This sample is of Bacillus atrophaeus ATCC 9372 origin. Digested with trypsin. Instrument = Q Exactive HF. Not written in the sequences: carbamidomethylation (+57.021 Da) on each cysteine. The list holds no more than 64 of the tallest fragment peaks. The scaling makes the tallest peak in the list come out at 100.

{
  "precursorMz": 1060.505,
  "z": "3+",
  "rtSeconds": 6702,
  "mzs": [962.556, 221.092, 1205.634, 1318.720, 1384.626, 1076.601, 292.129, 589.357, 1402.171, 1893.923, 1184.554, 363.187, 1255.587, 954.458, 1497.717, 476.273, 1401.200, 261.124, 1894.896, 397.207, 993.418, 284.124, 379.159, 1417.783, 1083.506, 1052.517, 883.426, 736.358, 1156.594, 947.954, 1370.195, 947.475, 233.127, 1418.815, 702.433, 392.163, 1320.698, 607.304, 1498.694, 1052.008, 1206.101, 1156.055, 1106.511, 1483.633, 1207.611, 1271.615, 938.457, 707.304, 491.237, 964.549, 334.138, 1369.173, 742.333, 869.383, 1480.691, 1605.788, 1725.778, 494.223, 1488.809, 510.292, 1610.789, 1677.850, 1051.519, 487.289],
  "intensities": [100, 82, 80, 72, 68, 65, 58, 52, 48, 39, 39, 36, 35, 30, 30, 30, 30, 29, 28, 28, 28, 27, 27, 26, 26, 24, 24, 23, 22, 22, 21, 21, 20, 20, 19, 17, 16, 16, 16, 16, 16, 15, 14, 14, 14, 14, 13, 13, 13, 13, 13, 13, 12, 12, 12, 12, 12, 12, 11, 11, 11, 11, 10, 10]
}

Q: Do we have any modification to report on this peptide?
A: Yes, specifically oxidation on M14.

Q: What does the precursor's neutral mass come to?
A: The expression (m/z − 1.00728) × 3 evaluates to 3178.493 Da.

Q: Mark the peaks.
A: y8 962.556, b2 221.092, y10 1205.634, y11 1318.720, y9 1076.601, b3 292.129, y5 589.357, y3 363.187, y4 476.273, y24++ 1401.200, int(PY) 261.124, b4 379.159, y12 1417.783, int(PY-CO) 233.127, y6 702.433, int(PYM) 392.163, y20++ 1156.055, int(PYMVTD) 707.304, b8 869.383, y13 1488.809, int(PYIL) 487.289

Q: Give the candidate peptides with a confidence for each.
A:
1. GYASPYMVTDSDKM[Oxidation]EAVLENPYILITDK (85%)

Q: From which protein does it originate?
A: Chaperonin GroEL (groEL, A0ABM5LTA9), residues 196 to 223.

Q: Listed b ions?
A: b2, b3, b4 and b8.

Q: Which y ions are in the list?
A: y3, y4, y5, y6, y8, y9, y10, y11, y12, y13, y20 and y24.